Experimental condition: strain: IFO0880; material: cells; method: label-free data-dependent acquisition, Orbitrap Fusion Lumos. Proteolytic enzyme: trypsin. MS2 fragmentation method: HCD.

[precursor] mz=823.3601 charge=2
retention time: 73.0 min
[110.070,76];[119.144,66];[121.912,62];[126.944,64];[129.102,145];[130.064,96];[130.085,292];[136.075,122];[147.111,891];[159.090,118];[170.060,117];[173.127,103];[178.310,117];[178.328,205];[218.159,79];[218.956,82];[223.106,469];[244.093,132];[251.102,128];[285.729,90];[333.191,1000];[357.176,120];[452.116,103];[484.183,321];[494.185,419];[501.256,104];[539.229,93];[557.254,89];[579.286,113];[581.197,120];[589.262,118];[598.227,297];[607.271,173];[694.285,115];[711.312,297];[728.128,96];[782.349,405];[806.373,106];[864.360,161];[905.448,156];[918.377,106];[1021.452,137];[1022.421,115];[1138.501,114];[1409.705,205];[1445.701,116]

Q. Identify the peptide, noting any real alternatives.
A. SYQDLQEALNC[Trioxidation]WK - high, 90%

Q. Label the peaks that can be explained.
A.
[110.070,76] ?;[119.144,66] ?;[121.912,62] ?;[126.944,64] ?;[129.102,145] y1-H2O;[130.064,96] ?;[130.085,292] y1-NH3;[136.075,122] imm Y;[147.111,891] y1;[159.090,118] imm W;[170.060,117] ?;[173.127,103] ?;[178.310,117] ?;[178.328,205] ?;[218.159,79] ?;[218.956,82] ?;[223.106,469] a2;[244.093,132] internal QD;[251.102,128] b2;[285.729,90] ?;[333.191,1000] y2;[357.176,120] internal QDL;[452.116,103] ?;[484.183,321] y3;[494.185,419] b4;[501.256,104] ?;[539.229,93] ?;[557.254,89] ?;[579.286,113] ?;[581.197,120] y4-NH3;[589.262,118] b5-H2O;[598.227,297] y4;[607.271,173] b5;[694.285,115] y5-NH3;[711.312,297] y5;[728.128,96] ?;[782.349,405] y6;[806.373,106] ?;[864.360,161] ?;[905.448,156] ?;[918.377,106] b8-NH3;[1021.452,137] ?;[1022.421,115] y8-NH3;[1138.501,114] ?;[1409.705,205] ?;[1445.701,116] ?

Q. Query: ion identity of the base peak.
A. At m/z 333.191: y2, corresponding to the last 2 residues (WK), charge 1+.